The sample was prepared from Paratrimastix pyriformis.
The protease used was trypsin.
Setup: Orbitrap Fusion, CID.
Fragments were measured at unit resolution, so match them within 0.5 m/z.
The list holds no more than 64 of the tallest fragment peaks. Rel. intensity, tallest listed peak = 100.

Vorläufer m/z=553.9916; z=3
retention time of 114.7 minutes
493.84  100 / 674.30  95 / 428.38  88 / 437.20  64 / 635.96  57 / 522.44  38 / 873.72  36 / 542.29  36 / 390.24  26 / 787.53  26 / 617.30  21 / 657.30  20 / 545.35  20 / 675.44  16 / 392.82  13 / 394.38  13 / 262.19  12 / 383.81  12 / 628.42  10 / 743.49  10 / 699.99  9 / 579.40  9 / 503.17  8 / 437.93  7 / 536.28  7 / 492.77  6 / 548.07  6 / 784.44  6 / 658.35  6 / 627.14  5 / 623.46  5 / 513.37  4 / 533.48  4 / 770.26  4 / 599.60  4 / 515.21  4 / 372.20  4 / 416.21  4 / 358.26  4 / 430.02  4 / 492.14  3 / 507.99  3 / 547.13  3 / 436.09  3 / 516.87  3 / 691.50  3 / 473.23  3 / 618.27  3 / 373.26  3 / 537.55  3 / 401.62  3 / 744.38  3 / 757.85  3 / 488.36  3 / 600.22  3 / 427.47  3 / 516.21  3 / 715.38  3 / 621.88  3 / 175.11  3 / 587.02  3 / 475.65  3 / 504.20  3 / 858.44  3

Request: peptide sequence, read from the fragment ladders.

The precursor ion at m/z 553.9916 carries charge 3+, so its neutral mass is 1658.953 Da.

y-ion series, C-terminus onward, starting at 19.018 (water plus a proton):
y1 175.11: +156.09 = R
y2 262.19: +87.08 = S
y3 390.24: +128.05 = Q
y4 503.17: +112.93 = L/I
y5 617.30: +114.13 = N
y6 674.30: +57.00 = G
y7 787.53: +113.23 = L/I
y8 858.44: +70.91 = A
From the last y ion to the intact peptide (MH+): 801.52 = an open gap

For the b series, read from the N-terminus and start from a proton (1.007):
b? 515.21: +514.20 = possibly E + R, or V + W, after taking off the terminal +229.16
b? 628.42: +113.21 = L/I
b? 715.38: +86.96 = S
b? 873.72: +158.34 = possibly A + S, or G + T

Across the two ladders, b 715.38 to the complement of y 858.44: 87.15 = S

That gives (514.20 Da)LSSALGNLQSR; these steps do not settle the rest. Mass does not tell L from I, so L stands for either.

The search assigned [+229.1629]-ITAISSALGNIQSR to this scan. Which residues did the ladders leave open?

514.20: [+229.1629]-ITA, 514.332 by calculation
The peptide's calculated mass is 1658.952 Da.

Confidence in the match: 0.99
Peak assignments: 493.84 = b8²⁺; 674.30 = y6; 428.38 = b7-H2O²⁺; 437.20 = b7²⁺; 635.96 = b11²⁺; 522.44 = b9²⁺; 873.72 = b7; 390.24 = y3; 787.53 = y7; 617.30 = y5; 657.30 = y6-NH3; 675.44 = y6 iso1; 394.38 = y7²⁺; 262.19 = y2; 628.42 = b4; 743.49 = b13²⁺; 699.99 = b12²⁺; 579.40 = b10²⁺; 503.17 = y4; 784.44 = b6-H2O; 658.35 = y6-NH3 iso1; 515.21 = b3; 372.20 = y3-H2O; 516.87 = y10²⁺; 473.23 = y9²⁺; 618.27 = y5 iso1; 715.38 = b5; 175.11 = y1; 504.20 = y4 iso1; 858.44 = y8